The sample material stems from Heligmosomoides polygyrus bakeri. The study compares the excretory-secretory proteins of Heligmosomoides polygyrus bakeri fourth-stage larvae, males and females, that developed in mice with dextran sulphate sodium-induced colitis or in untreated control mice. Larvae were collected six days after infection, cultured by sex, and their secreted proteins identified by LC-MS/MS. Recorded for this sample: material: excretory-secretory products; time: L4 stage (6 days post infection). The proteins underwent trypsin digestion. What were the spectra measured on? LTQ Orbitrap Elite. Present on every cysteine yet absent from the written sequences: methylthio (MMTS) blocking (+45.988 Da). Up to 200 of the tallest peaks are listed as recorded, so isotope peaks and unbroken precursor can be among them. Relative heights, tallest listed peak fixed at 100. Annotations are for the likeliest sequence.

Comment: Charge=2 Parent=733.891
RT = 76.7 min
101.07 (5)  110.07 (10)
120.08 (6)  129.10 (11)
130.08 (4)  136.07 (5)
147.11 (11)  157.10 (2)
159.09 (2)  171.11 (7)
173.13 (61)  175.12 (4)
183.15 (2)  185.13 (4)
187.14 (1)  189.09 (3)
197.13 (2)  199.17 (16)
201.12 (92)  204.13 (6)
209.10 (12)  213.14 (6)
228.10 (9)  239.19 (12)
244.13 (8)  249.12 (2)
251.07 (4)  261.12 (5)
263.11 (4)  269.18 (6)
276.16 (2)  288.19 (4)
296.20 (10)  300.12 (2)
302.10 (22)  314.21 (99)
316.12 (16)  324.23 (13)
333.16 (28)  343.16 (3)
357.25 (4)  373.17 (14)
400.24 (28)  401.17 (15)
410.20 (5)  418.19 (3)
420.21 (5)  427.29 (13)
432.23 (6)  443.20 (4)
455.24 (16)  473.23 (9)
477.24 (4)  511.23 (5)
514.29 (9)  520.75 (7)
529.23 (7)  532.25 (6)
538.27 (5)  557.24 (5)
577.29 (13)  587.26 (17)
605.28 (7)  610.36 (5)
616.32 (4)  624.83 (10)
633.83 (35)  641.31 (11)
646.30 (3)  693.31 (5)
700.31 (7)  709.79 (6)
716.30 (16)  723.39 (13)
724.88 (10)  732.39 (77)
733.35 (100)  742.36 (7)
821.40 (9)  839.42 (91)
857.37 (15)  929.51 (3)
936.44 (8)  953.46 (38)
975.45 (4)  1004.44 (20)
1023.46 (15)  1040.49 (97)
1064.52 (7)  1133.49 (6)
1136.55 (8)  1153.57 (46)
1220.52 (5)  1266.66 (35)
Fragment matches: 110.07 Imm-H, 147.11 y_1, 159.09 Imm-W, 173.13 a_2, 201.12 b_2, 296.20 b_3-H2O, 314.21 b_3, 420.21 y_7++, 427.29 b_4, 455.24 y_4, 520.75 y_9++, 577.29 y_10++, 610.36 b_6-H2O, 624.83 y_11-H2O++, 633.83 y_11++, 641.31 y_5, 693.31 int PTWGNH, 724.88 precursor-H2O++, 742.36 y_6, 821.40 y_7-H2O, 839.42 y_7, 936.44 y_8-NH3, 953.46 y_8, 1023.46 y_9-NH3, 1040.49 y_9, 1136.55 y_10-NH3, 1153.57 y_10, 1266.66 y_11
Candidate peptides: {"TVLLSNPTWGNHK": "very strong, 99%"}
Mods: none
Elemental formula: C66H103N19O19
Theoretical neutral mass: 1465.7678 Da
Intensity explained: 53%
Cleavages seen: 9 of 12
Protein: Aspartate aminotransferase (HPBE_LOCUS6469, A0A183FI07)
Residues: 125-137
Organism: Heligmosomoides polygyrus
Precursor neutral mass: 1465.767 Da
Order taken from the database: T1-V2, G10-H12